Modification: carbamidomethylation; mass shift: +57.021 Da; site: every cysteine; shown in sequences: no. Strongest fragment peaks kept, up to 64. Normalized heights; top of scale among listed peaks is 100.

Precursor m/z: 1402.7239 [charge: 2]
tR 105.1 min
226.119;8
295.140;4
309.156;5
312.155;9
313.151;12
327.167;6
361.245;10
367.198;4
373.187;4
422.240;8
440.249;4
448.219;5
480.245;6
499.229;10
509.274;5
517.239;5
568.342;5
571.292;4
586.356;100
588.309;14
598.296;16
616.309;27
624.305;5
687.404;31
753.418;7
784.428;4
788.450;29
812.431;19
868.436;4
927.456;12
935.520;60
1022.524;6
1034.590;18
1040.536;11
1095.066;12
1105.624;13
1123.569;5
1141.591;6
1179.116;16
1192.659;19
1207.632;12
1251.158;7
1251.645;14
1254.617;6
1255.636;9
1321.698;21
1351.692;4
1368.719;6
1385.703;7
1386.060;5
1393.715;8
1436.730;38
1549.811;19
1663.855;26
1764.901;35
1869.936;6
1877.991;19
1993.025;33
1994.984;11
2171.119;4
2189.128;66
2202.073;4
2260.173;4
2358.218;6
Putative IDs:
1. FGVSGPAPVDLTNLDESAVFTTPQTIK | 0.99
Formula: C126H198N30O42
Calculated mass: 2803.4280 Da
Cleavages seen: 19 of 26
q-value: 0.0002
Fragment annotation: 226.119: internal PQ; 309.156: internal TPQ-H2O; 312.155: internal PVD; 313.151: internal SGPA; 327.167: internal TPQ; 361.245: y3; 373.187: b4-H2O; 440.249: internal PQTI; 448.219: b5; 480.245: internal PAPVD; 568.342: y5-H2O; 586.356: y5; 598.296: b7-H2O; 616.309: b7; 687.404: y6; 788.450: y7; 812.431: b9; 927.456: b10; 935.520: y8; 1022.524: b11-H2O; 1034.590: y9; 1040.536: b11; 1095.066: y20++; 1105.624: y10; 1123.569: b12-H2O; 1141.591: b12; 1179.116: y22++; 1192.659: y11; 1207.632: y23++; 1255.636: b13; 1321.698: y12; 1351.692: b14-NH3; 1368.719: b14; 1393.715: precursor-H2O++; 1436.730: y13; 1549.811: y14; 1663.855: y15; 1764.901: y16; 1869.936: b19; 1877.991: y17; 1993.025: y18; 2171.119: y20-H2O; 2189.128: y20; 2202.073: b22-NH3; 2260.173: y21

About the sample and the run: The analysed material came from Methylocystis hydrogenophila. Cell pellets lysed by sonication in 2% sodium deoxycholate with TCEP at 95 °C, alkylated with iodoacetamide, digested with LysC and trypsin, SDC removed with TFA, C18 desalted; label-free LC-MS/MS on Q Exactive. Recorded for this sample: strain: SC2; material: cells. Proteins were proteolysed with trypsin. Note that the instrument was Q Exactive.